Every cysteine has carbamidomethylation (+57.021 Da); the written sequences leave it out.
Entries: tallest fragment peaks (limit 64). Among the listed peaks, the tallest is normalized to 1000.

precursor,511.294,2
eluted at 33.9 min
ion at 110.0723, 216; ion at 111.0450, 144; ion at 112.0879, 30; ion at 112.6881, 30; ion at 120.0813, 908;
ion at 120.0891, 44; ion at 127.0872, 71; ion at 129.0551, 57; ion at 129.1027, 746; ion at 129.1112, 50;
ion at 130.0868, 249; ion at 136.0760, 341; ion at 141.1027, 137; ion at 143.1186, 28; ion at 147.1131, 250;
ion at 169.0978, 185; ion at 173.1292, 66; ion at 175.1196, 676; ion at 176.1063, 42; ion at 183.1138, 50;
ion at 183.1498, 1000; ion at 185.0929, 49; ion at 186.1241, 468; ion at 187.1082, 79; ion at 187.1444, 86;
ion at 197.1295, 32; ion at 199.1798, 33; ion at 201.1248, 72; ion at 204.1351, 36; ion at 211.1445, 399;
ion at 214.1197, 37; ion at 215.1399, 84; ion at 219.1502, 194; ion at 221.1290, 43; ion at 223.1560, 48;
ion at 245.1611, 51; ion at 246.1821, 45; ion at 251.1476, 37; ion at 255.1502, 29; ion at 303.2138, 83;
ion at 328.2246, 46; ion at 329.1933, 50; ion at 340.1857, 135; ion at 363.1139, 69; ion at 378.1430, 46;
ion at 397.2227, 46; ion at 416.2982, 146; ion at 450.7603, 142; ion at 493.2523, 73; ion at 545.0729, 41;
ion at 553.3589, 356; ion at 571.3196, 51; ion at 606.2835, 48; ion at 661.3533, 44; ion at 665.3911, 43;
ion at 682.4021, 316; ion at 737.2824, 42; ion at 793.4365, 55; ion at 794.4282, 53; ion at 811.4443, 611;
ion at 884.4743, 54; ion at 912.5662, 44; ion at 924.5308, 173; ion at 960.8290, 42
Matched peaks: 110.07 imm H, 112.09 imm R-NH3, 175.12 y1, 183.15 a2, 211.14 b2, 303.21 y2, 340.19 b3, 397.22 y6-H2O++, 416.30 y3, 553.36 y4, 606.28 b5, 682.40 y5, 793.44 y6-H2O, 811.44 y6, 924.53 y7
Possible identities: {"PLEEHLKR": "confident, 99%"}
Elemental formula: C45H76N14O13
Intensity explained: 43%
From protein: Rho GTPase-activating protein 17 (ARHGAP17, Q68EM7)
Residues the ladder does not order: none

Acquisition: Taxon: Homo sapiens. Which fragmentation method? HCD.